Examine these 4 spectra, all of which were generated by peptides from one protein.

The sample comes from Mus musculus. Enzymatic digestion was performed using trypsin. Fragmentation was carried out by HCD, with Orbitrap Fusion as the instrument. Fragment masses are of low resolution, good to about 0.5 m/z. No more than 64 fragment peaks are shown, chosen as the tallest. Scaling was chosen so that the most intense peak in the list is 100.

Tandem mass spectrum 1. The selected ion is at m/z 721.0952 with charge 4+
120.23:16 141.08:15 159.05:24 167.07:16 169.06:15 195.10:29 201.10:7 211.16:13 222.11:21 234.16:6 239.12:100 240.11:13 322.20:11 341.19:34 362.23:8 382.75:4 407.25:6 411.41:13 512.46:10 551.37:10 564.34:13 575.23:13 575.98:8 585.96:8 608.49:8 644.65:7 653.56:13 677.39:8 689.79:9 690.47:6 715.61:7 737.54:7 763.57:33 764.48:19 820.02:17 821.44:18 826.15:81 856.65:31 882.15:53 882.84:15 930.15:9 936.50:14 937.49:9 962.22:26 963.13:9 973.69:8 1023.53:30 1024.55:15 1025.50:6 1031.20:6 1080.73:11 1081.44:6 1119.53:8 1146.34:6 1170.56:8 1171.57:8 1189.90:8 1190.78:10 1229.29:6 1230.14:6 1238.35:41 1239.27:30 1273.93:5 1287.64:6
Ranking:
1) THPAPSMGSLRNEFWFSDGSLSDKSK (0.99)
Assigned peaks:
120.23 16 none
141.08 15 none
159.05 24 W immonium
167.07 16 none
169.06 15 none
195.10 29 none
201.10 7 none
211.16 13 a2
222.11 21 none
234.16 6 y2
239.12 100 b2
240.11 13 none
322.20 11 none
341.19 34 none
362.23 8 y3
382.75 4 y7²⁺
407.25 6 b4
411.41 13 y8²⁺
512.46 10 y10²⁺
551.37 10 none
564.34 13 y5
575.23 13 none
575.98 8 none
585.96 8 y11²⁺
608.49 8 none
644.65 7 none
653.56 13 none
677.39 8 y6
689.79 9 b13²⁺
690.47 6 none
715.61 7 none
737.54 7 none
763.57 33 b14²⁺
764.48 19 y7
820.02 17 none
821.44 18 y8
826.15 81 y22³⁺
856.65 31 b15²⁺
882.15 53 y24³⁺
882.84 15 none
930.15 9 b16²⁺
936.50 14 y9
937.49 9 y9+i
962.22 26 none
963.13 9 none
973.69 8 b17²⁺
1023.53 30 y10
1024.55 15 y10+i
1025.50 6 none
1031.20 6 b18²⁺
1080.73 11 y19²⁺
1081.44 6 none
1119.53 8 none
1146.34 6 y20²⁺
1170.56 8 y11
1171.57 8 none
1189.90 8 y21²⁺
1190.78 10 none
1229.29 6 y22-H2O²⁺
1230.14 6 none
1238.35 41 y22²⁺
1239.27 30 none
1273.93 5 y23²⁺
1287.64 6 none

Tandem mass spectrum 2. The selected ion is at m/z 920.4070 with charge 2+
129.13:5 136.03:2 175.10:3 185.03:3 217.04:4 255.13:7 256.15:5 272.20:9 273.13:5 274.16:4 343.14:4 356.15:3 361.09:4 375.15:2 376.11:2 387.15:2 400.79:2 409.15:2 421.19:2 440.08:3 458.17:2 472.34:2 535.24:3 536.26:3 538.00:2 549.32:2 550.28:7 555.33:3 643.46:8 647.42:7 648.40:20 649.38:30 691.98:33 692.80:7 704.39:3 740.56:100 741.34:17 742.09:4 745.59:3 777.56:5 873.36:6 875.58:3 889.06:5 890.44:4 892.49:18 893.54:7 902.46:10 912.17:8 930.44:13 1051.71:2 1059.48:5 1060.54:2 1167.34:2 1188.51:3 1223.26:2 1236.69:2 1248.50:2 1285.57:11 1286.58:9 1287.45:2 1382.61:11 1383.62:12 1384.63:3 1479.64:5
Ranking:
1) SEGSPPPEEPEVTECPR (0.99)
Assigned peaks:
129.13 5 none
136.03 2 none
175.10 3 y1
185.03 3 none
217.04 4 b2
255.13 7 y2-NH3
256.15 5 none
272.20 9 y2
273.13 5 none
274.16 4 none
343.14 4 b4-H2O
356.15 3 none
361.09 4 b4
375.15 2 y3
376.11 2 none
387.15 2 none
400.79 2 none
409.15 2 none
421.19 2 none
440.08 3 b5-H2O
458.17 2 b5
472.34 2 none
535.24 3 none
536.26 3 none
538.00 2 none
549.32 2 none
550.28 7 none
555.33 3 b6
643.46 8 y11²⁺
647.42 7 none
648.40 20 none
649.38 30 none
691.98 33 y12²⁺
692.80 7 none
704.39 3 y6
740.56 100 y13²⁺
741.34 17 none
742.09 4 none
745.59 3 none
777.56 5 none
873.36 6 none
875.58 3 none
889.06 5 none
890.44 4 none
892.49 18 b9-H2O
893.54 7 b9-H2O+i
902.46 10 none
912.17 8 none
930.44 13 y8
1051.71 2 none
1059.48 5 y9
1060.54 2 y9+i
1167.34 2 none
1188.51 3 y10
1223.26 2 none
1236.69 2 none
1248.50 2 none
1285.57 11 y11
1286.58 9 y11+i
1287.45 2 none
1382.61 11 y12
1383.62 12 none
1384.63 3 none
1479.64 5 y13

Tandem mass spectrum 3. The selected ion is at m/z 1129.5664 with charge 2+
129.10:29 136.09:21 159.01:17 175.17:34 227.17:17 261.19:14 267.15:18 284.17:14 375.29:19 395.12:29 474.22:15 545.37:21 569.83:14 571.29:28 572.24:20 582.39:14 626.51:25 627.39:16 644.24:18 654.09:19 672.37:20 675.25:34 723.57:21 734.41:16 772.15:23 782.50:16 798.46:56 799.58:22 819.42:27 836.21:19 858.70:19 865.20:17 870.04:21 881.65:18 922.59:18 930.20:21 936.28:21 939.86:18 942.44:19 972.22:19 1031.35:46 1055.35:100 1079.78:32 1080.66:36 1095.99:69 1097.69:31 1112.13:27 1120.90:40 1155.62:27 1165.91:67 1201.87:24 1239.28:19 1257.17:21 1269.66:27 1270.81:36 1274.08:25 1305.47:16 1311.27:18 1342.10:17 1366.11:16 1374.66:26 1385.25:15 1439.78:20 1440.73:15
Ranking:
1) EHQNYFGIDENLGPVAVSIR (0.99)
Assigned peaks:
129.10 29 none
136.09 21 Y immonium
159.01 17 none
175.17 34 y1
227.17 17 none
261.19 14 none
267.15 18 b2
284.17 14 none
375.29 19 y3
395.12 29 b3
474.22 15 y4
545.37 21 y5
569.83 14 none
571.29 28 none
572.24 20 none
582.39 14 none
626.51 25 none
627.39 16 none
644.24 18 a5
654.09 19 none
672.37 20 b5
675.25 34 none
723.57 21 none
734.41 16 none
772.15 23 none
782.50 16 none
798.46 56 y8
799.58 22 y8+i
819.42 27 b6
836.21 19 none
858.70 19 none
865.20 17 none
870.04 21 none
881.65 18 none
922.59 18 none
930.20 21 none
936.28 21 none
939.86 18 none
942.44 19 b17²⁺
972.22 19 none
1031.35 46 none
1055.35 100 none
1079.78 32 none
1080.66 36 none
1095.99 69 none
1097.69 31 none
1112.13 27 none
1120.90 40 precursor-H2O²⁺
1155.62 27 none
1165.91 67 none
1201.87 24 none
1239.28 19 none
1257.17 21 none
1269.66 27 y12
1270.81 36 none
1274.08 25 none
1305.47 16 none
1311.27 18 none
1342.10 17 none
1366.11 16 none
1374.66 26 none
1385.25 15 none
1439.78 20 y14
1440.73 15 y14+i

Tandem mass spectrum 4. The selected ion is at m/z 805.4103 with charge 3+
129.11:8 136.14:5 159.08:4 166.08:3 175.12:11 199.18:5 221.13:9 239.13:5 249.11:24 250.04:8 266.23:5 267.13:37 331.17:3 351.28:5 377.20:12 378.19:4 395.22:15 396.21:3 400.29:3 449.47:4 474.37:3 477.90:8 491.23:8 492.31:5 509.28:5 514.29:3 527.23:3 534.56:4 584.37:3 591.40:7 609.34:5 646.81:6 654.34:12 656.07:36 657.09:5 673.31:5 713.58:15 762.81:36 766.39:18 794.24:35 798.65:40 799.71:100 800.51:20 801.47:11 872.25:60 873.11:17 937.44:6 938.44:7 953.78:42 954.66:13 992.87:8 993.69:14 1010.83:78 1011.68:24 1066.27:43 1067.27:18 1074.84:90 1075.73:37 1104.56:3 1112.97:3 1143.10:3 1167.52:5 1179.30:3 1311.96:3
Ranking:
1) EHQNYFGIDENLGPVAVSIRR (0.99)
Assigned peaks:
129.11 8 none
136.14 5 Y immonium
159.08 4 none
166.08 3 y2²⁺
175.12 11 y1
199.18 5 none
221.13 9 none
239.13 5 a2
249.11 24 b2-H2O
250.04 8 none
266.23 5 y4²⁺
267.13 37 b2
331.17 3 y2
351.28 5 y6²⁺
377.20 12 b3-H2O
378.19 4 none
395.22 15 b3
396.21 3 b3+i
400.29 3 none
449.47 4 y8²⁺
474.37 3 none
477.90 8 y9²⁺
491.23 8 b4-H2O
492.31 5 none
509.28 5 b4
514.29 3 y4-NH3
527.23 3 none
534.56 4 y10²⁺
584.37 3 none
591.40 7 y11²⁺
609.34 5 none
646.81 6 none
654.34 12 b5-H2O
656.07 36 y12²⁺
657.09 5 none
673.31 5 none
713.58 15 y13²⁺
762.81 36 y20³⁺
766.39 18 none
794.24 35 none
798.65 40 y15²⁺
799.71 100 precursor-H2O³⁺
800.51 20 y7
801.47 11 y7+i
872.25 60 y16²⁺
873.11 17 none
937.44 6 none
938.44 7 none
953.78 42 y17²⁺
954.66 13 none
992.87 8 none
993.69 14 none
1010.83 78 y18²⁺
1011.68 24 none
1066.27 43 none
1067.27 18 none
1074.84 90 y19²⁺
1075.73 37 none
1104.56 3 b9
1112.97 3 none
1143.10 3 y20²⁺
1167.52 5 none
1179.30 3 none
1311.96 3 none

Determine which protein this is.
Signal-induced proliferation-associated 1-like protein 2 (Sipa1l2, Q80TE4).